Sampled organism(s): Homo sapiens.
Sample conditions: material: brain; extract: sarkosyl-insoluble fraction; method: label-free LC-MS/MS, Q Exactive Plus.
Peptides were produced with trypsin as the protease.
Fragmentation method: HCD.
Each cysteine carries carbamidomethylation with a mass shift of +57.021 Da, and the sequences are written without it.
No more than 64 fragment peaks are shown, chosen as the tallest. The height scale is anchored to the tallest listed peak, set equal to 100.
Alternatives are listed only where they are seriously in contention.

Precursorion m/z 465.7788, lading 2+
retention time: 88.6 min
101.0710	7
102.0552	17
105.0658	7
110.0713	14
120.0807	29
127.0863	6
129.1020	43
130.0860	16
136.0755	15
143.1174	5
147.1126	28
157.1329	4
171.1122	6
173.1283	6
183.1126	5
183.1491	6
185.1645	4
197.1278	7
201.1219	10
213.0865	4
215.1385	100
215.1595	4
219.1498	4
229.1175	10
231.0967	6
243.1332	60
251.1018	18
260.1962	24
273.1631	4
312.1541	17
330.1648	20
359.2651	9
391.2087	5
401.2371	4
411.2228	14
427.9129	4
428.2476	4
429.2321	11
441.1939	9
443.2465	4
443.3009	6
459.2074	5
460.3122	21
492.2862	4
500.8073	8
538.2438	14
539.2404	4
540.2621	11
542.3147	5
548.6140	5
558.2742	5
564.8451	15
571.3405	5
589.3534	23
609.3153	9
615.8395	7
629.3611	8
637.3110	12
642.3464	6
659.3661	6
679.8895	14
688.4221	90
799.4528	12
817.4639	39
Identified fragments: 147.1126: y1 | 260.1962: y2 | 359.2651: y3 | 460.3122: y4 | 589.3534: y5 | 688.4221: y6 | 817.4639: y7 | 243.1332: b2 | 129.1020: y1-H2O | 130.0860: y1-NH3 | 571.3405: y5-H2O | 799.4528: y7-H2O | 215.1385: a2 | 173.1283: internal TV-CO | 183.1126: internal TV-H2O | 201.1219: internal TV | 213.0865: internal ET-H2O | 229.1175: internal EV | 231.0967: internal ET | 312.1541: internal VET-H2O | 330.1648: internal VET | 429.2321: internal VETV | 443.2465: internal ETVI | 459.2074: internal EVET | 102.0552: imm(E)
Peptide: LEVETVIK (confidence 99%)
Chemical formula: C42H75N9O14; Error: -0.3 ppm; Intensity explained: 65%; Protein match: Utrophin (UTRN, P46939); Protein's organism: Homo sapiens; Observed mass: 929.543 Da